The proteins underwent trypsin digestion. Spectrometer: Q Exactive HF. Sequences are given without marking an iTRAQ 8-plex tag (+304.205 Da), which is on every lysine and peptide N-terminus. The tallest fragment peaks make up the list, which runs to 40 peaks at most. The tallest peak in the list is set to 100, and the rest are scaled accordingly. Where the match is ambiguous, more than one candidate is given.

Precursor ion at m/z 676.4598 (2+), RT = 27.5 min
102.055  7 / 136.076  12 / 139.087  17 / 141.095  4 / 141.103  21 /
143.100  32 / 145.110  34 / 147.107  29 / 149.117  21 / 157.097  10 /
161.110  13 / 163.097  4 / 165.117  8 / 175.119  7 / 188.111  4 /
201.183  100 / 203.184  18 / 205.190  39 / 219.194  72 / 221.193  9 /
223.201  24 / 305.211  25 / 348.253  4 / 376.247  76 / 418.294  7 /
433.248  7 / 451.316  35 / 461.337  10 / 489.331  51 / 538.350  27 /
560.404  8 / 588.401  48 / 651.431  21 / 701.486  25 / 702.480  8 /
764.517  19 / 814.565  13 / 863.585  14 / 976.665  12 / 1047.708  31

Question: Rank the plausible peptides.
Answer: ALVILSK
Reliability: 99%
Lower-ranked matches: n/a

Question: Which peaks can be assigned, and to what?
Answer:
| m/z | ion |
|---|---|
| 376.25 | b1 |
| 489.33 | b2 |
| 588.40 | b3 |
| 451.32 | y1 |
| 538.35 | y2 |
| 701.49 | b4 |
| 305.21 | intact tag |
| 651.43 | y3 |
| 764.52 | y4 |
| 863.59 | y5 |
| 814.57 | b5 |
| 976.67 | y6 |
| 461.34 | a2 |
| 560.40 | a3 |
| 348.25 | a1 |

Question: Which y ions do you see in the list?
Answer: y1, y2, y3, y4, y5 and y6.

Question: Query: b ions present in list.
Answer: b1, b2, b3, b4 and b5.